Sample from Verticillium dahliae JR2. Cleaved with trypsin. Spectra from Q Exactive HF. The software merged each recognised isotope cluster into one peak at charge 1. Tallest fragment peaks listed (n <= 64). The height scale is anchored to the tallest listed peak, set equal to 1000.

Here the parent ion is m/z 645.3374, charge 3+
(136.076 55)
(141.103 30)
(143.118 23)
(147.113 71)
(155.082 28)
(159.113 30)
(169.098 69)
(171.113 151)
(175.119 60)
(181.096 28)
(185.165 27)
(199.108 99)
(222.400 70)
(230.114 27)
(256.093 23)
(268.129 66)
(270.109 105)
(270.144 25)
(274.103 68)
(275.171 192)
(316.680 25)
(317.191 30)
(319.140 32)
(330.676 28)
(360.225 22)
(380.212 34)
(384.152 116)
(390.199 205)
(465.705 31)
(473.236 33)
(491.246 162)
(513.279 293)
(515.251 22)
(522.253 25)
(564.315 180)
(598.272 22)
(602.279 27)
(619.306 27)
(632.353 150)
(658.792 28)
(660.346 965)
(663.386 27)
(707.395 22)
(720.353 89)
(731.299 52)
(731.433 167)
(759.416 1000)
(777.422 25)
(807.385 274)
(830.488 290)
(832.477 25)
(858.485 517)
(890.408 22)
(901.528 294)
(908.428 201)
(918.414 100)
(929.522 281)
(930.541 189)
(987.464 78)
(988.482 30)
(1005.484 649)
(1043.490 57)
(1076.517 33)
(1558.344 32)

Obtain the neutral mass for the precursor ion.
The neutral mass is 1932.990 Da, from (m/z − 1.00728) × 3.

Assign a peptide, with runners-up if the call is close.
  RLENFVVAPTSTQTN(deam)GAK [0.99]

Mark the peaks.
| m/z | ion |
|---|---|
| 147.113 | y1 |
| 275.171 | y3 |
| 390.199 | y4 |
| 491.246 | y5 |
| 619.306 | y6 |
| 720.353 | y7 |
| 807.385 | y8 |
| 908.428 | y9 |
| 1005.484 | y10 |
| 1076.517 | y11 |
| 513.279 | b4 |
| 660.346 | b5 |
| 330.676 | b5++ |
| 759.416 | b6 |
| 380.212 | b6++ |
| 858.485 | b7 |
| 929.522 | b8 |
| 564.315 | b10++ |
| 473.236 | y5-H2O |
| 602.279 | y6-NH3 |
| 632.353 | a5 |
| 830.488 | a7 |
| 901.528 | a8 |
| 141.103 | AP-CO internal |
| 143.118 | VA-CO internal |
| 169.098 | AP internal |
| 171.113 | VA internal |
| 181.096 | PT-H2O internal |
| 199.108 | PT internal |
| 230.114 | TQ internal |
| 256.093 | TN(deam)G-H2O internal |
| 270.144 | APT internal |
| 274.103 | TN(deam)G internal |

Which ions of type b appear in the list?
b4, b5, b6, b7, b8 and b10.

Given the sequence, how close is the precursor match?
By calculation the m/z is 645.3374, which means an error of -0.1 ppm.

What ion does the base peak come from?
The ion b6 accounts for m/z 759.416: the first 6 residues (RLENFV), charge 1+.

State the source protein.
Amine oxidase domain-containing protein (BJF96_g5050, A0A2J8ECS8), residues 494 to 511.